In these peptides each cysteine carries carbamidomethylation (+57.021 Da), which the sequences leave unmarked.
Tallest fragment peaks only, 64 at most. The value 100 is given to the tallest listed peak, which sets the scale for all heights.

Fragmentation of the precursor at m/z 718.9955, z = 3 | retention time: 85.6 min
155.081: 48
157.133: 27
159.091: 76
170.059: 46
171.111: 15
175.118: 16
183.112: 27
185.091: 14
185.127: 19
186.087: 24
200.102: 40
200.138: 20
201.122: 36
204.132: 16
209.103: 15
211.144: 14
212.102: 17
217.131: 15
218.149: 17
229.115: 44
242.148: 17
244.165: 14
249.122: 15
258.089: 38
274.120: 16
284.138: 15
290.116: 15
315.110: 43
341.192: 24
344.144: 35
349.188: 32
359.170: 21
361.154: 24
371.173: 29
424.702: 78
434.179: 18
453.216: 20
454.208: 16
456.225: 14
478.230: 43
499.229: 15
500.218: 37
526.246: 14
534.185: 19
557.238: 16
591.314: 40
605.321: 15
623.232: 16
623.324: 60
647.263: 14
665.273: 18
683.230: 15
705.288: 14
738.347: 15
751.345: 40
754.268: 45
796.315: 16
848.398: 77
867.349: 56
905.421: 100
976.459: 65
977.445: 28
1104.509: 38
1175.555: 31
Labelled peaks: 218.149 y2, 349.188 y3, 478.230 y4, 591.314 y5, 751.345 y6, 848.398 y7, 424.702 y7++, 905.421 y8, 453.216 y8++, 976.459 y9, 1104.509 y11, 1175.555 y12, 229.115 b2, 344.144 b3, 665.273 b6, 796.315 b7, 867.349 b8, 200.138 y2-H2O, 647.263 b6-H2O, 201.122 a2, 155.081 int GP, 157.133 int AI-CO, 185.127 int AI, 200.102 int AGA, 242.148 int IAG, 258.089 int PC, 274.120 int CI, 290.116 int SAM, 315.110 int GPC, 361.154 int SAMA, 371.173 int PCI, 500.218 int PCIE
Best candidate: IDDYSAMAIAGAAGPCIEMAK
Confidence: high
Modified residues: only the fixed ones
Molecular formula: C91H147N23O31S3
Theoretical neutral mass: 2153.9795 Da
Precursor error: -6.9 ppm
Intensity explained: 62%
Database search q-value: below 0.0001
From protein: Proteasome subunit beta (prcB, A0A0K2GG69)
Position in protein: 91-111
Measured neutral mass: 2153.965 Da

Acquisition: Taxonomy: Nitrospira moscoviensis. Conditions of this sample: run type: fraction series; strain: M-1; genome: NZ_CP011801.1; material: cells; medium: NOB mineral salts medium with nitrite; setting: membrane bioreactor, steady state; extract: soluble protein fraction, high pH reversed-phase fractionated; fraction: high pH fraction 6. enzyme=trypsin. Source instrument: Q Exactive.